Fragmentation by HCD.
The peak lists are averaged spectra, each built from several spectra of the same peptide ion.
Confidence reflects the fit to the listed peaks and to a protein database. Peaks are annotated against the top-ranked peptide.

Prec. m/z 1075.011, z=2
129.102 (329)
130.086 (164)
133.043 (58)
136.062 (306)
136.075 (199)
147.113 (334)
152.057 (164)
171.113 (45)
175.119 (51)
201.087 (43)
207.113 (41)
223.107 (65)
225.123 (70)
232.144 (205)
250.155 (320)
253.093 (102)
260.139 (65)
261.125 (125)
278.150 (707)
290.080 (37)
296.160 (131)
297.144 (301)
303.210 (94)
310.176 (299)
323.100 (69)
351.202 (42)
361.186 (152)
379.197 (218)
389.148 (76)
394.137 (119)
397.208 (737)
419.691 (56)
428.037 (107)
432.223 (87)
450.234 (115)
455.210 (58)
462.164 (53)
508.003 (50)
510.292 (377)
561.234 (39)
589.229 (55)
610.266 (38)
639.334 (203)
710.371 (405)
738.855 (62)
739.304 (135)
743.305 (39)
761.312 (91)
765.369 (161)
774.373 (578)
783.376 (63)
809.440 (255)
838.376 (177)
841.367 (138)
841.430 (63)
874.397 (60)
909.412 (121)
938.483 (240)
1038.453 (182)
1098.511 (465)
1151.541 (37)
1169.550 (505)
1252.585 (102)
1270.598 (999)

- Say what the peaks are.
  147.113 (y(1)), 310.176 (y(2)), 397.208 (y(3)), 510.292 (y(4)), 639.334 (y(5)), 710.371 (y(6)), 809.440 (y(7)), 938.483 (y(8)), 1098.511 (y(9)), 1169.550 (y(10)), 1270.598 (y(11)), 129.102 (y(1)-H2O), 130.086 (y(1)-NH3), 379.197 (y(3)-H2O), 1151.541 (y(10)-H2O), 1252.585 (y(11)-H2O), 171.113 (internal VA), 201.087 (internal AE), 290.080 (internal C[+57.0215]E), 389.148 (internal C[+57.0215]EV), 462.164 (internal TAC[+57.0215]E), 133.043 (Imm-C(cam)), 136.075 (Imm-Y)

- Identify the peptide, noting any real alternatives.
  S[+79.9663]AWVRAKTAC[+57.0215]EVAEISYK (prob. 98%)

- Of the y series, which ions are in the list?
  y1, y2, y3, y4, y5, y6, y7, y8, y9, y10 and y11.